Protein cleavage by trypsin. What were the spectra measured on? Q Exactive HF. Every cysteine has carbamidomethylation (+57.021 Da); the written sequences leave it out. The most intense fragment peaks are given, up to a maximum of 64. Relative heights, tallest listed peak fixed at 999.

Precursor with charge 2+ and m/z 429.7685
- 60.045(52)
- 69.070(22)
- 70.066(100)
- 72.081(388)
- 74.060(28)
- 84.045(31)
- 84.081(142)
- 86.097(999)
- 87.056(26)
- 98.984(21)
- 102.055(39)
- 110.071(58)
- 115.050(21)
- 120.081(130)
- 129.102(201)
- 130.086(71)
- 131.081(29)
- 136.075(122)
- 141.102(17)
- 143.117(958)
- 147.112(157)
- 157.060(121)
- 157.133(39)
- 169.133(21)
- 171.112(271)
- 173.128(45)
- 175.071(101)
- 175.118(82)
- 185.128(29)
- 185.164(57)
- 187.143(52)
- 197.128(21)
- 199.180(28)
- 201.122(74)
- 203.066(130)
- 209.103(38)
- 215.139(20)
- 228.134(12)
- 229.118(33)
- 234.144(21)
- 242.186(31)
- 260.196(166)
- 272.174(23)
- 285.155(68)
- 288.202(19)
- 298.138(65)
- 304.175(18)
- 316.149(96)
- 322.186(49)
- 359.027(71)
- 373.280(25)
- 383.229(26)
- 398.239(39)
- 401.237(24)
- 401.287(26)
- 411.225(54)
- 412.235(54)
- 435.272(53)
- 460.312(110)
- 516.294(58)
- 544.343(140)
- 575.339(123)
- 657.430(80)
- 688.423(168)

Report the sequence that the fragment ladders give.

The precursor ion at m/z 429.7685 carries charge 2+, so its neutral mass is 857.522 Da.

y ladder, starting at 19.018 for water plus a proton, read from the C-terminus:
y1 147.112: +128.094 = K
y2 260.196: +113.084 = L/I
y3 373.280: +113.084 = L/I
y4 460.312: +87.032 = S
y5 575.339: +115.027 = D
y6 688.423: +113.084 = L/I
End of the y ladder to MH+: 170.11 = a mass that would fit A + V, or G + L/I

From these steps alone: <gap 170.11>LDSLLK. Leu and Ile weigh the same, so both are written L.

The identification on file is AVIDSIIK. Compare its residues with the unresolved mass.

170.11: AV, 170.106 by calculation
Its calculated mass is 857.522 Da, and the precursor gives 857.522.

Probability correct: 99%
Marked peaks: {"immonium S": 60.045, "immonium V": 72.081, "immonium K-NH3": 84.081, "immonium L/I": 86.097, "y1-H2O": 129.102, "y1-NH3": 130.086, "a2": 143.117, "y1": 147.112, "b2": 171.112, "SI-CO internal": 173.128, "DS-CO internal": 175.071, "SI internal": 201.122, "DS internal": 203.066, "ID internal": 229.118, "y2-H2O": 242.186, "y2": 260.196, "IDS-H2O internal": 298.138, "IDS internal": 316.149, "y3": 373.280, "y4": 460.312, "y5": 575.339, "y6": 688.423}